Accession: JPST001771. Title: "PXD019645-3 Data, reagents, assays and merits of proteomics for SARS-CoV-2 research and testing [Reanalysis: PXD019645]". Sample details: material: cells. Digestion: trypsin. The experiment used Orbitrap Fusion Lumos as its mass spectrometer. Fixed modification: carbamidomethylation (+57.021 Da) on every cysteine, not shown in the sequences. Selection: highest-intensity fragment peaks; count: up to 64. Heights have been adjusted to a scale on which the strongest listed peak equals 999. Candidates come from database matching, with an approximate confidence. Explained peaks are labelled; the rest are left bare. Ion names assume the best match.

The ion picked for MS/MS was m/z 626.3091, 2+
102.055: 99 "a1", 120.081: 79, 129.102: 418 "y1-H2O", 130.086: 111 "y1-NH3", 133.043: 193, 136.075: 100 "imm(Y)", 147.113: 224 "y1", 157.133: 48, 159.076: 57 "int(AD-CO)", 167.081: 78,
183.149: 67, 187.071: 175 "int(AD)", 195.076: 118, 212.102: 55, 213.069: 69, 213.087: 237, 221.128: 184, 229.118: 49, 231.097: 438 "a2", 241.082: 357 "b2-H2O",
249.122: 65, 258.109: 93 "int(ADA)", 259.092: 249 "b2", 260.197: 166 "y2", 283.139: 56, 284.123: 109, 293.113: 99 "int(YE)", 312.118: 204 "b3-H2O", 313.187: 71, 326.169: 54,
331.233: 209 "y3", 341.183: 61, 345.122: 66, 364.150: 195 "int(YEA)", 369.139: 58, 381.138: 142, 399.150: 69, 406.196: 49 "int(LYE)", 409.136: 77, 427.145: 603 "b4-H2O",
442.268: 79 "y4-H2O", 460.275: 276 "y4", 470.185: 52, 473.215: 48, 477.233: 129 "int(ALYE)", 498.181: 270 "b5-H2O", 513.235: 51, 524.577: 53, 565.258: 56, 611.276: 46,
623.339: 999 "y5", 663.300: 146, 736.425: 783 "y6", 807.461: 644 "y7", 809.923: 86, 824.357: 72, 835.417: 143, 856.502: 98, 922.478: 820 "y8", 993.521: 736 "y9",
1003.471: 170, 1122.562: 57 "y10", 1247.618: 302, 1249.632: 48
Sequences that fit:
* EEADALYEALK | 99%
Formula: C55H86N12O21
Calculated monoisotopic mass: 1250.6030 Da
Explained intensity: 72%
Precursor neutral mass: 1250.604 Da